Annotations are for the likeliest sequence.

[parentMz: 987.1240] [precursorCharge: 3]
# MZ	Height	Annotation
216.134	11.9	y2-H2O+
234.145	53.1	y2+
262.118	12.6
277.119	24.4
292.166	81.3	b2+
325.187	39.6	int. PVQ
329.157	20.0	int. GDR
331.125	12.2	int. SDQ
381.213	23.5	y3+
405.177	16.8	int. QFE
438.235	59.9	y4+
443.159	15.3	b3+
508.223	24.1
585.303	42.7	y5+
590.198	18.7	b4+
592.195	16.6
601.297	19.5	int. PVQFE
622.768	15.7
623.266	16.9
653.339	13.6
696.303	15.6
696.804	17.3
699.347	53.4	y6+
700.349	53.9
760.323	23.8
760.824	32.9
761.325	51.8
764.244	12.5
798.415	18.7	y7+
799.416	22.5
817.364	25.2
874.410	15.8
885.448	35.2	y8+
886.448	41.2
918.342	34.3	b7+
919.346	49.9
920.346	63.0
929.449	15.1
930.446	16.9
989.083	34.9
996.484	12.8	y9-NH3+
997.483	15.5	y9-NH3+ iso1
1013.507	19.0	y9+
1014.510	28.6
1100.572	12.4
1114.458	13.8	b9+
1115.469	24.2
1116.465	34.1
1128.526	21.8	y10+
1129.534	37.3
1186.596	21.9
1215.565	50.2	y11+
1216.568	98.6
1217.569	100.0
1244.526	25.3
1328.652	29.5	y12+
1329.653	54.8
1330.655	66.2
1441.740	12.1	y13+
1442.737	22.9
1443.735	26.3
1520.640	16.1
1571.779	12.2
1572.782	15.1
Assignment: KYC[Trioxidation]M[Oxidation]GDRPVQFEILSDQSVNFGFSK (about even)
Precursor neutral mass: 2958.350 Da

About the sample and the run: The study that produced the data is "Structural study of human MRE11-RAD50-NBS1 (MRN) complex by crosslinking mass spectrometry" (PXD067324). The origin of the sample is Homo sapiens. The protein sample was treated with trypsin for digestion. The measurements were made on Orbitrap Exploris 480. The software merged each recognised isotope cluster into one peak at charge 1.